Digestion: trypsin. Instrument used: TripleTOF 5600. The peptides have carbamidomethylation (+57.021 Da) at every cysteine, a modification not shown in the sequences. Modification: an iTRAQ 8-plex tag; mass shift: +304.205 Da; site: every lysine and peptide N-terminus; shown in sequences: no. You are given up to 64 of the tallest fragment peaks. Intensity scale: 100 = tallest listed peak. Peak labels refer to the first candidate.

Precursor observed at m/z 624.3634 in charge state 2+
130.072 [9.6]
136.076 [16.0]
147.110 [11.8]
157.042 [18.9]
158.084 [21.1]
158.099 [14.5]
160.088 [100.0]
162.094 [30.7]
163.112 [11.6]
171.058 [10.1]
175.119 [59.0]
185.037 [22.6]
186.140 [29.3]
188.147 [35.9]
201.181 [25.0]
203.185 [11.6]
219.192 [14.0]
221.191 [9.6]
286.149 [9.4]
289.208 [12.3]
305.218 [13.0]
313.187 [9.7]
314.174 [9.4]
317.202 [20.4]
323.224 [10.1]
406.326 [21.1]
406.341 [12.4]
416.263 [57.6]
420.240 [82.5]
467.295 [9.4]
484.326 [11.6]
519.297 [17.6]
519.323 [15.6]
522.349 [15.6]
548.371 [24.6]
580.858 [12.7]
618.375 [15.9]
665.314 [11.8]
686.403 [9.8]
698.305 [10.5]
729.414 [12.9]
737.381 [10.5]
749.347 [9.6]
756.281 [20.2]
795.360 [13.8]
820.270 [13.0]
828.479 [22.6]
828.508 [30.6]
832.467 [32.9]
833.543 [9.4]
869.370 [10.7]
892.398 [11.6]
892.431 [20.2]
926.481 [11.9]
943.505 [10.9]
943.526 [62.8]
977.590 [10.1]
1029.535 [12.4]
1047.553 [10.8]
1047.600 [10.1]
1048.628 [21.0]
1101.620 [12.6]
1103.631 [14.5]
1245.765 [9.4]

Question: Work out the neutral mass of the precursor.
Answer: That works out to 1246.712 Da: (m/z − 1.00728) × 2.

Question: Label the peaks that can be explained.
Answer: 420.240 b1; 175.119 y1; 416.263 y3; 832.467 b5; 828.508 y7; 618.375 b3; 729.414 y6; 286.149 y2-NH3; 314.174 int. VVD

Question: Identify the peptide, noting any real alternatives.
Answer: DVVVDIQR [98%]

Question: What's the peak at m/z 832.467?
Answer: At m/z 832.467: b5, corresponding to the first 5 residues (DVVVD), charge 1+.

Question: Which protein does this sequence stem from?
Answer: Nuclear migration protein nudC (Nudc, O35685), residues 198 to 205.

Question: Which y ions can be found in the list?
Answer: y1, y3, y6 and y7.

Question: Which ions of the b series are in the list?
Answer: b1, b3 and b5.